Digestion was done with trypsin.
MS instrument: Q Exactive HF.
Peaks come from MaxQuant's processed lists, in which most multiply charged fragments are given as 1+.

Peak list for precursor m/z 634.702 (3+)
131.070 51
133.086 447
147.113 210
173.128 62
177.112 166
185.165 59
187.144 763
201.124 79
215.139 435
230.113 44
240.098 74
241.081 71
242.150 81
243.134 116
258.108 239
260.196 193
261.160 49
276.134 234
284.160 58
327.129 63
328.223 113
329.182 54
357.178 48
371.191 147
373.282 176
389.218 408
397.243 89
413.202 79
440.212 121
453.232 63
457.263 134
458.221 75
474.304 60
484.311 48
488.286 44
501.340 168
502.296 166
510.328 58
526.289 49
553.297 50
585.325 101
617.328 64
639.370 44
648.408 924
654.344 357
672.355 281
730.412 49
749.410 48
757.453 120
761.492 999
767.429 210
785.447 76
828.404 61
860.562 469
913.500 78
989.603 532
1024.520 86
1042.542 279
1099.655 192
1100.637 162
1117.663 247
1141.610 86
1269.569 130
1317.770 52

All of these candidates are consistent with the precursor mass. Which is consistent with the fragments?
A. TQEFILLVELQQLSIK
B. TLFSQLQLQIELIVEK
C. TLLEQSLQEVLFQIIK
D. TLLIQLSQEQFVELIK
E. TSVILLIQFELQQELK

The peptide is TLLEQSLQEVLFQIIK (C).

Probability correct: 0.99
Interpreted peaks: 147.113 y1; 260.196 y2; 373.282 y3; 187.144 y3^2; 501.340 y4; 648.408 y5; 761.492 y6; 860.562 y7; 989.603 y8; 1117.663 y9; 1317.770 y11; 215.139 b2; 328.223 b3; 457.263 b4; 585.325 b5; 672.355 b6; 785.447 b7; 913.500 b8; 1042.542 b9; 1141.610 b10; 484.311 y4-NH3; 1099.655 y9-H2O; 1100.637 y9-NH3; 654.344 b6-H2O; 767.429 b7-H2O; 173.128 int SL-CO; 201.124 int SL; 230.113 int EQ-CO; 240.098 int EQ-H2O; 242.150 int LQ; 243.134 int LE; 258.108 int EQ; 261.160 int LF; 276.134 int FQ; 329.182 int QSL; 357.178 int QEV; 371.191 int LEQ; 389.218 int LFQ; 488.286 int VLFQ